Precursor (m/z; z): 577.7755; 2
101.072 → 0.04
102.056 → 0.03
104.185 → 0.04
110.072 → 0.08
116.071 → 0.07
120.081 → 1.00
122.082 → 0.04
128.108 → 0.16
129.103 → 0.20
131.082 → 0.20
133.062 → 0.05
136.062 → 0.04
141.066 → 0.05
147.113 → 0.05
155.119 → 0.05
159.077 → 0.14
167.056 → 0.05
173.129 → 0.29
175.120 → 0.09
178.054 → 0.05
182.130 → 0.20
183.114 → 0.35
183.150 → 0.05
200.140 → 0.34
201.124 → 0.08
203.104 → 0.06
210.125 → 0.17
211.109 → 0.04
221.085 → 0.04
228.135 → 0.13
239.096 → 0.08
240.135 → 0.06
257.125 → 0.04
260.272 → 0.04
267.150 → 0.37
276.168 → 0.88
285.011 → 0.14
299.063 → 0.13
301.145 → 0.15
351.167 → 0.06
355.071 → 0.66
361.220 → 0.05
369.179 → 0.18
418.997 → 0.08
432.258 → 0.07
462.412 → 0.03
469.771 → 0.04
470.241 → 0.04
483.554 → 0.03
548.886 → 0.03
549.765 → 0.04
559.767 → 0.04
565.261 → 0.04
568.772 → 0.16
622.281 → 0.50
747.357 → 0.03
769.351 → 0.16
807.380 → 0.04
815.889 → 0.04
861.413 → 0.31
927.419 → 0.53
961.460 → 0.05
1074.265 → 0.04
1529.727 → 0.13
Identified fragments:
  101.072 a1
  120.081 imm F
  131.082 internal GT-CO
  141.066 internal GT-H2O
  159.077 internal GT
  175.120 y1
  200.140 a2
  210.125 b2-H2O
  211.109 b2-NH3
  228.135 b2
  276.168 y2
  369.179 b4-NH3
  565.261 y5
  568.772 p-H2O++
  622.281 y6
  769.351 y7
  927.419 y9
Potential peptides:
  QVGTFGSSDTR [99%]
Mods: none | Formula: C47H75N15O19 | Monoisotopic mass: 1153.5364 Da | Mass error: +0.1 ppm | Matched intensity: 49% | Cleavages seen: 6 of 10 | From protein: Kinesin-like protein KIF14 (Kif14, L0N7N1) | Location: 251-261 | Organism: Mus musculus | Observed mass: 1153.536 Da | Order taken from the database: Q1-V2, G3-T4, S7-D9

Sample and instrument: Sample: Mus musculus. Proteolytic enzyme: trypsin. Source instrument: Q Exactive HF. Processing: isotope clusters collapsed and converted to charge 1; other peaks left as measured.